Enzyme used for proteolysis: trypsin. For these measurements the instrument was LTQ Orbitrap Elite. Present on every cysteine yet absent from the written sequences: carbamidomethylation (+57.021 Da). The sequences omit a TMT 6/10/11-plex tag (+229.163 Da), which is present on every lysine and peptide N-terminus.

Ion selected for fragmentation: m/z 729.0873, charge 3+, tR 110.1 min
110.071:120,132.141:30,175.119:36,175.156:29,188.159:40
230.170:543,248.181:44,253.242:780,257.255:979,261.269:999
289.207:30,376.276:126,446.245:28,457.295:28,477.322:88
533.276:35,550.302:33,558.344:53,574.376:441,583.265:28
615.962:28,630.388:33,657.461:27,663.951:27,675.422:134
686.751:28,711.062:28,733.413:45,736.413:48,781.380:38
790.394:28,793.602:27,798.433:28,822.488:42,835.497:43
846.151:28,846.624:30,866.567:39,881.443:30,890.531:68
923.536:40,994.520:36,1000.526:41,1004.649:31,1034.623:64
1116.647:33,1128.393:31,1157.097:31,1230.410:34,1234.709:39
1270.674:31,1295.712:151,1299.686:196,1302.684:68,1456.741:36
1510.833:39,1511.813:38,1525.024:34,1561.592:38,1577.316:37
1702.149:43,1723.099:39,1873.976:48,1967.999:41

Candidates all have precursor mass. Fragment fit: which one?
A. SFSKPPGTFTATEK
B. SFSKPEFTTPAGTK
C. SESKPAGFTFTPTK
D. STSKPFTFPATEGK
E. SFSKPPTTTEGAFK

The answer is SESKPAGFTFTPTK, option C. Matched b and y ions stand at 1 for A, 2 for B, 11 for C, 1 for D and 1 for E.

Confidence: very high
Fragment matches:
- 376.276: y1
- 477.322: y2
- 574.376: y3
- 675.422: y4
- 822.488: y5
- 923.536: y6
- 1295.712: y10
- 446.245: b2
- 533.276: b3
- 890.531: b4
- 1510.833: b10
- 289.207: a1
- 230.170: tag ion